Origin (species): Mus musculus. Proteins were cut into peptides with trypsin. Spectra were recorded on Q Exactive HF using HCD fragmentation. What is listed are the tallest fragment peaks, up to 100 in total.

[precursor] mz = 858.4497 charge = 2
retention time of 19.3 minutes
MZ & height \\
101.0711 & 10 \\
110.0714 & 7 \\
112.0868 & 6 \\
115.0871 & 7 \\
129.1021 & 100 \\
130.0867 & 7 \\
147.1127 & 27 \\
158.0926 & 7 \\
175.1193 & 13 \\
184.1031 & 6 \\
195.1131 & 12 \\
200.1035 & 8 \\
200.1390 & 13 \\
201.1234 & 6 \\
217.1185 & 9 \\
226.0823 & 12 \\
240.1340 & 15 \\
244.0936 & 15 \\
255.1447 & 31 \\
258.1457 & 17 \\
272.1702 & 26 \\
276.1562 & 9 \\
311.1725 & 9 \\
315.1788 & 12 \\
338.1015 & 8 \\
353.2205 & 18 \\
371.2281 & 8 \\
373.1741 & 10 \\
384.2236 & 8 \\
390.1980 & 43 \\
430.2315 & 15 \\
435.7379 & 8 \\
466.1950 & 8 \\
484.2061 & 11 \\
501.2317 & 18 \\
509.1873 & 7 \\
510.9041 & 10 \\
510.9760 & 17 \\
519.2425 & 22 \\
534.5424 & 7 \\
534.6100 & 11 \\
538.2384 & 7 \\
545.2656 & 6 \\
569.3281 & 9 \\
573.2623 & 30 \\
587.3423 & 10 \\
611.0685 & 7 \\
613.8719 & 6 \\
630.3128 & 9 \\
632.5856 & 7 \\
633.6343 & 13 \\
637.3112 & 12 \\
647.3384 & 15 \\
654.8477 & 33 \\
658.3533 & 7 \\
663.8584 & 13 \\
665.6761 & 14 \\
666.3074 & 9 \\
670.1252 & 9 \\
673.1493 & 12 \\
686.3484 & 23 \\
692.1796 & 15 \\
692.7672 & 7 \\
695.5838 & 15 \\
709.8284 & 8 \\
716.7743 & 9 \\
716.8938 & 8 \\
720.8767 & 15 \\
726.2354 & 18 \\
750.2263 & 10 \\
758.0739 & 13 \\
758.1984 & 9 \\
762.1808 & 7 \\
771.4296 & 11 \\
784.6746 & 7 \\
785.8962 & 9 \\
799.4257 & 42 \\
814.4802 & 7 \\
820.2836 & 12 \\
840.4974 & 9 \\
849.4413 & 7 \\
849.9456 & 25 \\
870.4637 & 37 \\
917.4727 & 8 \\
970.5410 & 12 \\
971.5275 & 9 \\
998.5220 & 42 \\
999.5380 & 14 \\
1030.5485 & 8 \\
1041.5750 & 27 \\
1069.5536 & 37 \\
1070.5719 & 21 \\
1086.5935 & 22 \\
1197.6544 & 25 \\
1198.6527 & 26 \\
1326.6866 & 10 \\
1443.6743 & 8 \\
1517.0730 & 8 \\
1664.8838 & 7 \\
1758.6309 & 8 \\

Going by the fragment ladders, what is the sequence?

The uncharged mass of the precursor at m/z 858.4497 (2+) is 1714.885 Da.

Stepping through the y ions from the C-terminus, beginning from water plus a proton (19.018):
y1 147.1127: +128.0949 = K
y2 276.1562: +129.0435 = E
y3 390.1980: +114.0418 = N
y4 519.2425: +129.0445 = E
y5 647.3384: +128.0959 = K
y? 917.4727: +270.1343 = a gap (could be N + R, in either order)
y? 1030.5485: +113.0758 = L/I
MH+ exceeds the last y ion by 685.34, corresponding to a gap that this step does not resolve

The b ions, taken from the N-terminus, build up from a proton (1.007):
b? 315.1788: +314.1715 = a gap (could be K + W, in either order)
b? 573.2623: +258.0835 = possibly E + E
b? 686.3484: +113.0861 = L/I
b? 799.4257: +113.0773 = L/I
b? 870.4637: +71.0380 = A
b? 998.5220: +128.0583 = Q
b? 1069.5536: +71.0316 = A
b? 1197.6544: +128.1008 = K
b? 1326.6866: +129.0322 = E
What is left from the last b ion to MH+ less water: 371.19 = a gap that this step does not resolve

Sequence with mass gaps: [314.1715 Da][258.0835 Da]LLAQAKENEK. Mass does not tell L from I, so L stands for either.

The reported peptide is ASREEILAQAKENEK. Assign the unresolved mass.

314.1715: ASR, 314.170 by calculation
258.0835: EE, 258.085 by calculation
Its calculated mass is 1714.885 Da, and the precursor gives 1714.885.

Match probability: 99%
Peak assignments: 147.1127 is y1, 276.1562 is y2, 390.1980 is y3, 519.2425 is y4, 647.3384 is y5, 917.4727 is y8, 1030.5485 is y9, 315.1788 is b3, 573.2623 is b5, 686.3484 is b6, 799.4257 is b7, 870.4637 is b8, 435.7379 is b8^2+, 998.5220 is b9, 1069.5536 is b10, 1197.6544 is b11, 1326.6866 is b12, 663.8584 is b12^2+, 720.8767 is b13^2+, 129.1021 is y1-H2O, 130.0867 is y1-NH3, 258.1457 is y2-H2O, 373.1741 is y3-NH3, 501.2317 is y4-H2O, 630.3128 is y5-NH3, 654.8477 is b12-H2O^2+, 545.2656 is a5, 658.3533 is a6, 1041.5750 is a10, 849.4413 is parent-H2O^2+, 849.9456 is parent-NH3^2+, 384.2236 is int(LAQA), 101.0711 is imm Q, 112.0868 is imm R-NH3, 1198.6527 is b11 isotope